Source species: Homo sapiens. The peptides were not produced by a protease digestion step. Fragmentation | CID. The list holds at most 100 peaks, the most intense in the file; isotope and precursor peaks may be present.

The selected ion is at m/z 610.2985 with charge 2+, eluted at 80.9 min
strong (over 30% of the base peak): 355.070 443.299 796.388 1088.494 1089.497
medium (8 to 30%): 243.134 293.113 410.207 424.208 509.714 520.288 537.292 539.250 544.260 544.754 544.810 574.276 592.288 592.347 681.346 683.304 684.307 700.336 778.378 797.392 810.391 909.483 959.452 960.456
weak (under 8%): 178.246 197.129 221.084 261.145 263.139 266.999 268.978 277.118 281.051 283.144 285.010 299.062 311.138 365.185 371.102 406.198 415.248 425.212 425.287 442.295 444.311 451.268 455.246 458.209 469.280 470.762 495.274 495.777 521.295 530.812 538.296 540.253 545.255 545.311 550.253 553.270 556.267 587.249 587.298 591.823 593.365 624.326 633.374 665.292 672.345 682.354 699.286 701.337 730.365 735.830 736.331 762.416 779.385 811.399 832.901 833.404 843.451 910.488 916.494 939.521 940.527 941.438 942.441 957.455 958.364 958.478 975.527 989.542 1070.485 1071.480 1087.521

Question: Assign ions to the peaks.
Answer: 243.134 [y2-H2O]; 261.145 [y2]; 263.139 [b2]; 277.118 [internal-FE]; 283.144 [internal-YF-CO]; 293.113 [internal-YE]; 311.138 [internal-YF]; 406.198 [y3-H2O]; 410.207 [b3]; 424.208 [y3]; 425.212 [y3 iso1]; 537.292 [y4]; 538.296 [y4 iso1]; 539.250 [b4]; 540.253 [b4 iso1]; 624.326 [y5]; 665.292 [b6-H2O]; 681.346 [y6]; 682.354 [y6 iso1]; 683.304 [b6]; 684.307 [b6 iso1]; 778.378 [b7-H2O]; 779.385 [b7-H2O iso1]; 796.388 [b7]; 797.392 [b7 iso1]; 810.391 [y7]; 811.399 [y7 iso1]; 941.438 [b8-H2O]; 942.441 [b8-H2O iso1]; 957.455 [y8]; 959.452 [b8]; 960.456 [b8 iso1]; 1070.485 [b9-H2O]; 1071.480 [b9-H2O iso1]; 1088.494 [b9]; 1089.497 [b9 iso1]

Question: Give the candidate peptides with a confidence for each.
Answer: VYFEGSIYEI, very strong